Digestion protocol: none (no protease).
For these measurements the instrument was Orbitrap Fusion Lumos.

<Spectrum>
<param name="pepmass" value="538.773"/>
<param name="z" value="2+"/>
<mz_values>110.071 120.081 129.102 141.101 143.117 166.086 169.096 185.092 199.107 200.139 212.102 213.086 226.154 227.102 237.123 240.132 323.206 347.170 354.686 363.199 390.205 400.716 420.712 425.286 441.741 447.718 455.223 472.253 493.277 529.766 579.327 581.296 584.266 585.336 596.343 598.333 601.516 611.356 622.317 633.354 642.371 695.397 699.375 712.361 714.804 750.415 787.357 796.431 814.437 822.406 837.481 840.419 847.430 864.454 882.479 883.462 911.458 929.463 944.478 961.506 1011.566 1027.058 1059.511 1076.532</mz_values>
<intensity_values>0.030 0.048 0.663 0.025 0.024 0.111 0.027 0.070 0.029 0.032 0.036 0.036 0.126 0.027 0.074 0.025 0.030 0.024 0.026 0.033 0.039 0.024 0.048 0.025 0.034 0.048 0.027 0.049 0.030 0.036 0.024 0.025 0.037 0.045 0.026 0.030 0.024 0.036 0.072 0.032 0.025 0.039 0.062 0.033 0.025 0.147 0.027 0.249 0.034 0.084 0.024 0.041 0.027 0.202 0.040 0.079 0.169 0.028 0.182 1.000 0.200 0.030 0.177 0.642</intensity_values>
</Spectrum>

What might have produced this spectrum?
- DPNKEKQAF 0.99

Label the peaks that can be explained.
| m/z | ion |
|---|---|
| 166.086 | y1 |
| 237.123 | y2 |
| 493.277 | y4 |
| 622.317 | y5 |
| 750.415 | y6 |
| 864.454 | y7 |
| 961.506 | y8 |
| 213.086 | b2 |
| 455.223 | b4 |
| 584.266 | b5 |
| 712.361 | b6 |
| 840.419 | b7 |
| 420.712 | b7 2+ |
| 911.458 | b8 |
| 347.170 | y3-H2O |
| 847.430 | y7-NH3 |
| 944.478 | y8-NH3 |
| 472.253 | y8-H2O 2+ |
| 822.406 | b7-H2O |
| 447.718 | b8-NH3 2+ |
| 185.092 | a2 |
| 883.462 | a8 |
| 529.766 | prec-H2O 2+ |
| 1076.532 | prec |
| 212.102 | int. PN |
| 120.081 | F immonium |